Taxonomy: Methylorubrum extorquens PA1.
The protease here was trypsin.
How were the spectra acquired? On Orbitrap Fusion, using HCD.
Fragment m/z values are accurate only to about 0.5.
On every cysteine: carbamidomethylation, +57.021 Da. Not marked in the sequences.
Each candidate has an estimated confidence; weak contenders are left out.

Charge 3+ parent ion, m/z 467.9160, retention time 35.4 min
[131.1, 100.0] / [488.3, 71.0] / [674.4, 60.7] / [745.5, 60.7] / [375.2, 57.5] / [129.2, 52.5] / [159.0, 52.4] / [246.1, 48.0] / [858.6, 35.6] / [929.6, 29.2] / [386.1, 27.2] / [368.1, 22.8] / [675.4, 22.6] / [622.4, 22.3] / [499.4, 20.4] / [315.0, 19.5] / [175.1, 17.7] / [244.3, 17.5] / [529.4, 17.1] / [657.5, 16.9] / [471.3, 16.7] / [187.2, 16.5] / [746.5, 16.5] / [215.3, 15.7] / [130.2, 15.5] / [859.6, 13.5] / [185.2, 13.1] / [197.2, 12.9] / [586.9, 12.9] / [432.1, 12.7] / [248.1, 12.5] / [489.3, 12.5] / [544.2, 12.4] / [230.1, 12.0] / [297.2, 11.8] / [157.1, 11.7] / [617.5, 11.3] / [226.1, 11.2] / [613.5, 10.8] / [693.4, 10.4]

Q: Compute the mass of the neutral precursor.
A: From (m/z − 1.00728) × 3 we get 1400.726 Da.

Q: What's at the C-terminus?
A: Arginine (R)

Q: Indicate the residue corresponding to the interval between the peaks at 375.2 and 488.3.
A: Subtraction gives 113.1, which matches the residue mass of leucine or isoleucine (L/I) (113.1).

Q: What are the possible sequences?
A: SAADKALAGEIEAR [confident, 99%]

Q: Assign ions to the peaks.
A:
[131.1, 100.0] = a_2 / [488.3, 71.0] = y_4 / [674.4, 60.7] = y_6 / [745.5, 60.7] = y_7 / [375.2, 57.5] = y_3 / [129.2, 52.5] = ? / [159.0, 52.4] = b_2 / [246.1, 48.0] = y_2 / [858.6, 35.6] = y_8 / [929.6, 29.2] = y_9 / [386.1, 27.2] = ? / [368.1, 22.8] = ? / [675.4, 22.6] = y_6 13C / [622.4, 22.3] = y_12^2 / [499.4, 20.4] = ? / [315.0, 19.5] = ? / [175.1, 17.7] = y_1 / [244.3, 17.5] = ? / [529.4, 17.1] = y_10^2 / [657.5, 16.9] = b_7 / [471.3, 16.7] = y_4-NH3 / [187.2, 16.5] = ? / [746.5, 16.5] = y_7 13C / [215.3, 15.7] = ? / [130.2, 15.5] = ? / [859.6, 13.5] = y_8 13C / [185.2, 13.1] = ? / [197.2, 12.9] = ? / [586.9, 12.9] = y_11^2 / [432.1, 12.7] = ? / [248.1, 12.5] = ? / [489.3, 12.5] = y_4 13C / [544.2, 12.4] = b_6 / [230.1, 12.0] = b_3 / [297.2, 11.8] = ? / [157.1, 11.7] = y_1-H2O / [617.5, 11.3] = y_5 / [226.1, 11.2] = ? / [613.5, 10.8] = y_12-H2O^2 / [693.4, 10.4] = ?